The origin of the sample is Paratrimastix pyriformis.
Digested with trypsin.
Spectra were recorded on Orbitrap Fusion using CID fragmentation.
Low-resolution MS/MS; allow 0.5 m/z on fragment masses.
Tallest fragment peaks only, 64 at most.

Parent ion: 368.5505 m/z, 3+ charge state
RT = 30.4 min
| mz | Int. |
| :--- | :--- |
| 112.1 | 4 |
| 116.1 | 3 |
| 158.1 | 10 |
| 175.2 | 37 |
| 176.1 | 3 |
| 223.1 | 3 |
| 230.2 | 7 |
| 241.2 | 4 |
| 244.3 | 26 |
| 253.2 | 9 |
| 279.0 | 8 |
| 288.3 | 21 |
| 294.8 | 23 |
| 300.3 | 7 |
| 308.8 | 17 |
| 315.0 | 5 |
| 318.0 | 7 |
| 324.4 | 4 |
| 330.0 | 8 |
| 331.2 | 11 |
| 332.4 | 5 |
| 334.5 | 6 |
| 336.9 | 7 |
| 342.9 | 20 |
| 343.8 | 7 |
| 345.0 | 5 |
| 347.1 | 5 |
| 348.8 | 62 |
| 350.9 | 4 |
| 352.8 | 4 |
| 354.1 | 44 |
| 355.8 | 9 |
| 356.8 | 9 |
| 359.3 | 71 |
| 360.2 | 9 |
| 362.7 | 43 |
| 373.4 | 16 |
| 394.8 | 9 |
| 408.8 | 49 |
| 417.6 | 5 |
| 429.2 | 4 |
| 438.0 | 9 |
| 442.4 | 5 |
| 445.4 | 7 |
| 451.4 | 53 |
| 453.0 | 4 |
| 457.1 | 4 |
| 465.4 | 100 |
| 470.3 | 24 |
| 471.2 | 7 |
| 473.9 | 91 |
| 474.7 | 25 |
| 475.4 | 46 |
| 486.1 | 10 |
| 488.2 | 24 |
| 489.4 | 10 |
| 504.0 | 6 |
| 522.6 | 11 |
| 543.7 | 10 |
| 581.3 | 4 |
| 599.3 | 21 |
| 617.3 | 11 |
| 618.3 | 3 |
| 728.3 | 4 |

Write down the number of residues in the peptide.
Peptide length = 7 residues.

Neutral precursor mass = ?
The value is 1102.630 Da, the product of (m/z − 1.00728) and 3.

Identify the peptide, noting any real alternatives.
(tmt)-TREEALR, 99%

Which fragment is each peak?
465.4 b6(2+); 359.3 y3; 408.8 b5(2+); 362.7 p-18(3+); 175.2 y1; 244.3 b2(2+); 470.3 b2-17 or y4-18; 488.2 y4; 288.3 y2; 599.3 b3-17 or y5-18; 308.8 b3(2+); 373.4 b4(2+); 331.2 b1; 617.3 y5; 158.1 y1-17; 489.4 y4 isotope; 360.2 y3 isotope; 618.3 y5 isotope

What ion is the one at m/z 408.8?
Identity of m/z 408.8: b5(2+) - the first 5 residues (TREEA), charge 2+.

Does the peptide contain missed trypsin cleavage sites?
Uncut after R2; total 1.